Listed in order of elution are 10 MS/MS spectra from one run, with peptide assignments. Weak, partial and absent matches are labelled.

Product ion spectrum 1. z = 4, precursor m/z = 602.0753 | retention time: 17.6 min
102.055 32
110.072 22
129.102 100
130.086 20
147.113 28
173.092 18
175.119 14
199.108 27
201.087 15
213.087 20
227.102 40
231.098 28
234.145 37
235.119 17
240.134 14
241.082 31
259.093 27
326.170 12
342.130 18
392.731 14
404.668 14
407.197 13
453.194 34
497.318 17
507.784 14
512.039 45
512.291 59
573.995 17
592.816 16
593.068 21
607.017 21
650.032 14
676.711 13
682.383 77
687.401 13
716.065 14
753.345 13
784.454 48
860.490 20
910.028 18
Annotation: 147.113 (y1) | 234.145 (y2) | 687.401 (y6) | 784.454 (y7) | 392.731 (y7 2+) | 860.490 (y15 2+) | 573.995 (y15 3+) | 910.028 (y16 2+) | 607.017 (y16 3+) | 650.032 (y17 3+) | 682.383 (y18 3+) | 512.039 (y18 4+) | 716.065 (y19 3+) | 259.093 (b2) | 129.102 (y1-H2O) | 130.086 (y1-NH3) | 173.092 (y3-H2O 2+) | 512.291 (y9-H2O 2+) | 241.082 (b2-H2O) | 342.130 (b3-H2O) | 102.055 (a1) | 231.098 (a2) | 199.108 (internal TP) | 227.102 (internal PE) | 326.170 (internal PEV) | 110.072 (imm H)
Best candidate: EETPEVTKVNHVEKPPKVESK selected as M+1
Confidence in the match: fairly high

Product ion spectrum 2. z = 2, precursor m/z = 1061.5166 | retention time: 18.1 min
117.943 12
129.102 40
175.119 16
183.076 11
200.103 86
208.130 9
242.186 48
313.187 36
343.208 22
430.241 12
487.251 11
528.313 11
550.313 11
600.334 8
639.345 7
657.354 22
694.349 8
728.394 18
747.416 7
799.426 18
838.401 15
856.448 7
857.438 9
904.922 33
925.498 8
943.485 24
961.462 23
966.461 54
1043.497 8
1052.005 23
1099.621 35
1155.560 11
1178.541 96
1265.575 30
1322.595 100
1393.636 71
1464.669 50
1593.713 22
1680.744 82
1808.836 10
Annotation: 175.119 (y1) | 343.208 (y3) | 430.241 (y4) | 694.349 (y6) | 838.401 (y8) | 966.461 (y9) | 1178.541 (y11) | 1265.575 (y12) | 1322.595 (y13) | 1393.636 (y14) | 1464.669 (y15) | 1593.713 (y16) | 1680.744 (y17) | 1808.836 (y18) | 904.922 (y18 2+) | 961.462 (y19 2+) | 200.103 (b2) | 313.187 (b3) | 528.313 (b5) | 657.354 (b6) | 728.394 (b7) | 799.426 (b8) | 856.448 (b9) | 943.485 (b10) | 1155.560 (b12) | 183.076 (b2-NH3) | 639.345 (b6-H2O) | 1052.005 (prec-H2O 2+) | 242.186 (internal LK)
Best candidate: AQLKSEAAGSPDQGSTYSPAR selected as M+1
Confidence in the match: high

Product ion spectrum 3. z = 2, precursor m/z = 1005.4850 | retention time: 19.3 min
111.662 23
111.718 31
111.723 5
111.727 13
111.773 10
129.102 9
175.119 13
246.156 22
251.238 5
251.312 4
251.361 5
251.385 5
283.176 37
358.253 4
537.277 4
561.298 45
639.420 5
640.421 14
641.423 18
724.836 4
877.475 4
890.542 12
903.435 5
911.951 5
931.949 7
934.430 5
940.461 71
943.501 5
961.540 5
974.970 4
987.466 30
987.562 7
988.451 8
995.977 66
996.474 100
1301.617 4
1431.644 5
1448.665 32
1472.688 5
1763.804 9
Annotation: 175.119 (y1) | 246.156 (y2) | 561.298 (y5) | 1301.617 (y12) | 1472.688 (y14) | 911.951 (y17 2+) | 940.461 (y18 2+) | 537.277 (b5) | 987.466 (b10) | 1448.665 (b14) | 724.836 (b14 2+) | 1763.804 (b17) | 903.435 (y17-NH3 2+) | 931.949 (y18-NH3 2+) | 1431.644 (b14-NH3) | 995.977 (prec-H2O 2+) | 996.474 (prec-NH3 2+)
Best candidate: EGPPRGNHAAFQADVSEAR selected as M+1
Confidence in the match: fairly high

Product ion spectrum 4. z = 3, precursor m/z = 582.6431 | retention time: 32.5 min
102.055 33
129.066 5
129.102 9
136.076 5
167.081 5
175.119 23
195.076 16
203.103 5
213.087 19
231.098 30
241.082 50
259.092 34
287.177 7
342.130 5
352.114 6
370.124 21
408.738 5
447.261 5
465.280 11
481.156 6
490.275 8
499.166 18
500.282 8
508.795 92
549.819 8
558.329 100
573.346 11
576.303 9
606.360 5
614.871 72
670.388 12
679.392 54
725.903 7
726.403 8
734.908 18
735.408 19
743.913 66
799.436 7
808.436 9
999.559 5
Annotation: 175.119 (y1) | 573.346 (y4) | 287.177 (y4 2+) | 408.738 (y6 2+) | 465.280 (y7 2+) | 508.795 (y8 2+) | 558.329 (y9 2+) | 614.871 (y10 2+) | 679.392 (y11 2+) | 743.913 (y12 2+) | 808.436 (y13 2+) | 259.092 (b2) | 799.436 (y6-NH3) | 999.559 (y8-NH3) | 500.282 (y8-NH3 2+) | 549.819 (y9-NH3 2+) | 606.360 (y10-NH3 2+) | 670.388 (y11-H2O 2+) | 734.908 (y12-H2O 2+) | 735.408 (y12-NH3 2+) | 241.082 (b2-H2O) | 370.124 (b3-H2O) | 499.166 (b4-H2O) | 102.055 (a1) | 231.098 (a2) | 576.303 (prec-H2O 3+)
Best candidate: EEEELVSLKDRIER selected as M+1
Confidence in the match: high

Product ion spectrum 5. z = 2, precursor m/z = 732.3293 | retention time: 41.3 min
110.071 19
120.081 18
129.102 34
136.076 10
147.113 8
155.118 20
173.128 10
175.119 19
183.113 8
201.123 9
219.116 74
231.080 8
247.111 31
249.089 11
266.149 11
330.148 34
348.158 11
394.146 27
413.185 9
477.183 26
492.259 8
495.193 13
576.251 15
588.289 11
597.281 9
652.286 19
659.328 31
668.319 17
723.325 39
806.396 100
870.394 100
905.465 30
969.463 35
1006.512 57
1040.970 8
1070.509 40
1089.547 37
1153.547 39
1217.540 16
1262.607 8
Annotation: 175.119 (y1) | 492.259 (y4) | 652.286 (y5) | 723.325 (y6) | 870.394 (y7) | 969.463 (y8) | 1070.509 (y9) | 394.146 (b3) | 495.193 (b4) | 588.289 (y5-CH4SO) | 659.328 (y6-CH4SO) | 806.396 (y7-CH4SO) | 905.465 (y8-CH4SO) | 1006.512 (y9-CH4SO) | 477.183 (b4-H2O) | 576.251 (b5-H2O) | 120.081 (imm F)
Best candidate: MVM(diox)TVFAC(cam)LM(ox)GR
Confidence in the match: medium
Alternatives: M(diox)VMTVFAC(cam)LM(ox)GR - very low
Too few site-determining ions to place the modification firmly.

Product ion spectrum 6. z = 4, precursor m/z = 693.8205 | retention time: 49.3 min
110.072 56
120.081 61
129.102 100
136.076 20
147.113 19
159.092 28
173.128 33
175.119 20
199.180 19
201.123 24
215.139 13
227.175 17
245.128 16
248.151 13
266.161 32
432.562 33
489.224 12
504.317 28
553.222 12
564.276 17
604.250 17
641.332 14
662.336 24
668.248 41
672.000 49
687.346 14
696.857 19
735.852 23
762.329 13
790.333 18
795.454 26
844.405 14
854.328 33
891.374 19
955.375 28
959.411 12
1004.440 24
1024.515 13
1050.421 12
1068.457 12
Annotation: 175.119 (y1) | 553.222 (y4) | 668.248 (y5) | 854.328 (y6) | 955.375 (y7) | 1068.457 (y8) | 266.161 (b2) | 735.852 (b12 2+) | 489.224 (y4-CH4SO) | 604.250 (y5-CH4SO) | 790.333 (y6-CH4SO) | 891.374 (y7-CH4SO) | 248.151 (b2-H2O) | 110.072 (imm H) | 120.081 (imm F) | 159.092 (imm W)
Best candidate: HKPFVSHFMPVM(diox)FSLTWDM(ox)AC(cam)R
Confidence in the match: very low
Alternatives: HKPFVSHFM(diox)PVMFSLTWDM(ox)AC(cam)R - very low
Too few site-determining ions to place the modification firmly.

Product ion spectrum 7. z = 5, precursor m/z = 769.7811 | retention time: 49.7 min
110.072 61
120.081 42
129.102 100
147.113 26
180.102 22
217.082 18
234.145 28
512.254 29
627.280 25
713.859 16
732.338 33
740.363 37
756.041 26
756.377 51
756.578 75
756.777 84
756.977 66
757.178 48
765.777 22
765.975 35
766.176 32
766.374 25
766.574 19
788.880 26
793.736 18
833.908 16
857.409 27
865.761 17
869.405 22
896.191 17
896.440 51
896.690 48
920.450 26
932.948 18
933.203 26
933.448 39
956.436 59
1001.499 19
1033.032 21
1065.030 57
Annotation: 147.113 (y1) | 234.145 (y2) | 512.254 (y4) | 627.280 (y5) | 740.363 (y6) | 869.405 (y7) | 956.436 (y8) | 732.338 (y12 2+) | 788.880 (y13 2+) | 857.409 (y14 2+) | 1065.030 (b18 2+) | 756.041 (b19 3+) | 793.736 (b20 3+) | 865.761 (b22 3+) | 129.102 (y1-H2O) | 756.377 (prec-CH4SO 5+) | 765.777 (prec-NH3 5+) | 110.072 (imm H) | 120.081 (imm F) | 756.578 (prec-CH4SO 5+ 13C) | 756.777 (prec-CH4SO 5+ 13C2) | 756.977 (prec-CH4SO 5+ 13C3) | 765.975 (prec-NH3 5+ 13C) | 766.176 (prec-NH3 5+ 13C2) | 766.374 (prec-NH3 5+ 13C3)
Best candidate: IM(ox)AEREDEELLRPVTTTQHLSEYKSELDFMSK selected as M+3
Confidence in the match: fairly high

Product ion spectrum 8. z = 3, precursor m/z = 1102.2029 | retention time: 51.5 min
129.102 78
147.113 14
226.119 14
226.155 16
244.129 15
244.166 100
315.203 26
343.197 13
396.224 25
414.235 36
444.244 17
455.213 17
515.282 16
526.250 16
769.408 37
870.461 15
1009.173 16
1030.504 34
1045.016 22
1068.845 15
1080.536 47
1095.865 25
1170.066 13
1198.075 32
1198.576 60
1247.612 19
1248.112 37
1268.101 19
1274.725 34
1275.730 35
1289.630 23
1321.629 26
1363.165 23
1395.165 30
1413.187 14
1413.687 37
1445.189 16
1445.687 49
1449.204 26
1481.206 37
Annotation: 147.113 (y1) | 244.166 (y2) | 315.203 (y3) | 444.244 (y4) | 769.408 (y7) | 870.461 (y8) | 1198.075 (y21 2+) | 1247.612 (y22 2+) | 1445.189 (y25 2+) | 343.197 (b3) | 414.235 (b4) | 515.282 (b5) | 129.102 (y1-H2O) | 226.155 (y2-H2O) | 1413.187 (y25-CH4SO 2+) | 396.224 (b4-H2O) | 1095.865 (prec-NH3 3+) | 226.119 (internal VGS-H2O) | 244.129 (internal VGS) | 455.213 (internal PVEE) | 526.250 (internal PVEEA) | 1198.576 (y21 2+ 13C) | 1248.112 (y22 2+ 13C) | 1413.687 (y25-CH4SO 2+ 13C) | 1445.687 (y25 2+ 13C)
Best candidate: VDKATFM(ox)VGSYGPRPEEYEFLTPVEEAPK selected as M+2
Confidence in the match: fairly high

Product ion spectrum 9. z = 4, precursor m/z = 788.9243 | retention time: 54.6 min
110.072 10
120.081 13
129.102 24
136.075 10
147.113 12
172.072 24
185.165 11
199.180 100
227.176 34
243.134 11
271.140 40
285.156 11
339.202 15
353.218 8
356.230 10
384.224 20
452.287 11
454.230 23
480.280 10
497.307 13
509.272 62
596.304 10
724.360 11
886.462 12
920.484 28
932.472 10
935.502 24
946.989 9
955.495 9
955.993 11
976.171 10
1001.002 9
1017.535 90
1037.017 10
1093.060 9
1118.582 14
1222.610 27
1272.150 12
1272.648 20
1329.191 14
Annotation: -
Best candidate: none found

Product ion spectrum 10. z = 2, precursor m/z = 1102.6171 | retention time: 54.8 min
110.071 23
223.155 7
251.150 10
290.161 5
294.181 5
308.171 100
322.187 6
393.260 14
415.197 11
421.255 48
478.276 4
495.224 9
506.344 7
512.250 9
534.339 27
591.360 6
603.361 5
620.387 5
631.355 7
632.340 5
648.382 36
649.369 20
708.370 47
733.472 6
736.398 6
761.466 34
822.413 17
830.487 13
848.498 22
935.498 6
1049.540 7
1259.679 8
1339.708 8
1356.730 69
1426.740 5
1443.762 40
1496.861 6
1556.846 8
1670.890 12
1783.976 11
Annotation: 294.181 (y2) | 512.250 (y3) | 708.370 (y5) | 822.413 (y6) | 935.498 (y7) | 1049.540 (y8) | 1259.679 (y10) | 1356.730 (y11) | 1443.762 (y12) | 1556.846 (y13) | 1670.890 (y14) | 1783.976 (y15) | 308.171 (b3) | 421.255 (b4) | 534.339 (b5) | 648.382 (b6) | 761.466 (b7) | 848.498 (b8) | 1496.861 (b14) | 495.224 (y3-NH3) | 1339.708 (y11-NH3) | 1426.740 (y12-NH3) | 290.161 (b3-H2O) | 631.355 (b6-NH3) | 830.487 (b8-H2O) | 393.260 (a4) | 506.344 (a5) | 620.387 (a6) | 733.472 (a7) | 223.155 (internal HI-CO) | 251.150 (internal HI) | 322.187 (internal AHI) | 415.197 (internal PVW(diox)) | 478.276 (internal HILN) | 649.369 (internal PPLNLN) | 110.071 (imm H)
Best candidate: VAHILNISPPLNLNPVW(diox)FK
Confidence in the match: fairly high

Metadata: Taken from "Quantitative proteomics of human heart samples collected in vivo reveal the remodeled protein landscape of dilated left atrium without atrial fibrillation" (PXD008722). The specimen is from Homo sapiens. Conditions of this sample: material: right atrium biopsy; clinical group: mitral valve regurgitation; fraction: 7. The proteins underwent trypsin digestion. Run on Q Exactive, fragmented with HCD.